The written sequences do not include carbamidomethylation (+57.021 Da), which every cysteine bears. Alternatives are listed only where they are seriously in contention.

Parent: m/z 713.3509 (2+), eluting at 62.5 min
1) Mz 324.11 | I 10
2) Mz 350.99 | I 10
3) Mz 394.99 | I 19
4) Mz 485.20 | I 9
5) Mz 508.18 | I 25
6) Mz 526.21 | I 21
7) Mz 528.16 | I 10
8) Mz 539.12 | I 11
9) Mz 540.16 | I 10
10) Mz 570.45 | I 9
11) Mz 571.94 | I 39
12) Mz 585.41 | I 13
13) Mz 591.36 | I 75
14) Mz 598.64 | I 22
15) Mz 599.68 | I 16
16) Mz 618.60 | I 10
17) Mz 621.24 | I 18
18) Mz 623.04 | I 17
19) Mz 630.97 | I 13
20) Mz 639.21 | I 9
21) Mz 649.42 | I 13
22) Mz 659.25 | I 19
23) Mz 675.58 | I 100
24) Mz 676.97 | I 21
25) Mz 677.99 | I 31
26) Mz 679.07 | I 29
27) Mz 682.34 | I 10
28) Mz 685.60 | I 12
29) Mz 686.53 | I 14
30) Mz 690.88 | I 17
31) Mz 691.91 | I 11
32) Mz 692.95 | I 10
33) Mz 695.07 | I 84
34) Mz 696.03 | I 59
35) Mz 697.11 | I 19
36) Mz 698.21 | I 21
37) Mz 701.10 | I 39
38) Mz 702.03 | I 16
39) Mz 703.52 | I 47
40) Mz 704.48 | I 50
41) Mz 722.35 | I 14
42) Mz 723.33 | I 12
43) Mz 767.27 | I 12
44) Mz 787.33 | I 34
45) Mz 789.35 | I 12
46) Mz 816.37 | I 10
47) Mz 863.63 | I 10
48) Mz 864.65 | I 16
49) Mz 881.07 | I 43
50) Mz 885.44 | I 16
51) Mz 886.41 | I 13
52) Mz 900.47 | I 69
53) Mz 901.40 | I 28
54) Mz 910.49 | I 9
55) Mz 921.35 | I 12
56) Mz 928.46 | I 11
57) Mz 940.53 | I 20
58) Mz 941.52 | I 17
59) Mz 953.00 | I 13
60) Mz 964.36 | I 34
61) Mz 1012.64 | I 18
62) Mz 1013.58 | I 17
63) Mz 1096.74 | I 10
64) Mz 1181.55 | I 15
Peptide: EDPAIIQSYFDK
Confidence: 70%
Measured neutral mass: 1424.687 Da
Marked peaks:
1) Mz 324.11 | I 10 | ion b3-H2O
2) Mz 350.99 | I 10 | ion ?
3) Mz 394.99 | I 19 | ion ?
4) Mz 485.20 | I 9 | ion ?
5) Mz 508.18 | I 25 | ion b5-H2O
6) Mz 526.21 | I 21 | ion b5
7) Mz 528.16 | I 10 | ion ?
8) Mz 539.12 | I 11 | ion ?
9) Mz 540.16 | I 10 | ion ?
10) Mz 570.45 | I 9 | ion ?
11) Mz 571.94 | I 39 | ion ?
12) Mz 585.41 | I 13 | ion ?
13) Mz 591.36 | I 75 | ion y10^2
14) Mz 598.64 | I 22 | ion ?
15) Mz 599.68 | I 16 | ion ?
16) Mz 618.60 | I 10 | ion ?
17) Mz 621.24 | I 18 | ion b6-H2O
18) Mz 623.04 | I 17 | ion ?
19) Mz 630.97 | I 13 | ion ?
20) Mz 639.21 | I 9 | ion b6
21) Mz 649.42 | I 13 | ion ?
22) Mz 659.25 | I 19 | ion y5
23) Mz 675.58 | I 100 | ion ?
24) Mz 676.97 | I 21 | ion ?
25) Mz 677.99 | I 31 | ion ?
26) Mz 679.07 | I 29 | ion ?
27) Mz 682.34 | I 10 | ion ?
28) Mz 685.60 | I 12 | ion ?
29) Mz 686.53 | I 14 | ion ?
30) Mz 690.88 | I 17 | ion ?
31) Mz 691.91 | I 11 | ion ?
32) Mz 692.95 | I 10 | ion ?
33) Mz 695.07 | I 84 | ion ?
34) Mz 696.03 | I 59 | ion ?
35) Mz 697.11 | I 19 | ion ?
36) Mz 698.21 | I 21 | ion ?
37) Mz 701.10 | I 39 | ion ?
38) Mz 702.03 | I 16 | ion ?
39) Mz 703.52 | I 47 | ion ?
40) Mz 704.48 | I 50 | ion prec-H2O^2
41) Mz 722.35 | I 14 | ion ?
42) Mz 723.33 | I 12 | ion ?
43) Mz 767.27 | I 12 | ion b7
44) Mz 787.33 | I 34 | ion y6
45) Mz 789.35 | I 12 | ion ?
46) Mz 816.37 | I 10 | ion ?
47) Mz 863.63 | I 10 | ion ?
48) Mz 864.65 | I 16 | ion ?
49) Mz 881.07 | I 43 | ion ?
50) Mz 885.44 | I 16 | ion ?
51) Mz 886.41 | I 13 | ion ?
52) Mz 900.47 | I 69 | ion y7
53) Mz 901.40 | I 28 | ion y7 M+1
54) Mz 910.49 | I 9 | ion ?
55) Mz 921.35 | I 12 | ion ?
56) Mz 928.46 | I 11 | ion ?
57) Mz 940.53 | I 20 | ion ?
58) Mz 941.52 | I 17 | ion ?
59) Mz 953.00 | I 13 | ion ?
60) Mz 964.36 | I 34 | ion ?
61) Mz 1012.64 | I 18 | ion ?
62) Mz 1013.58 | I 17 | ion ?
63) Mz 1096.74 | I 10 | ion ?
64) Mz 1181.55 | I 15 | ion y10

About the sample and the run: Proteolytic enzyme: trypsin. Ion dissociation was performed by CID. Expect fragment mass errors of up to 0.5 m/z.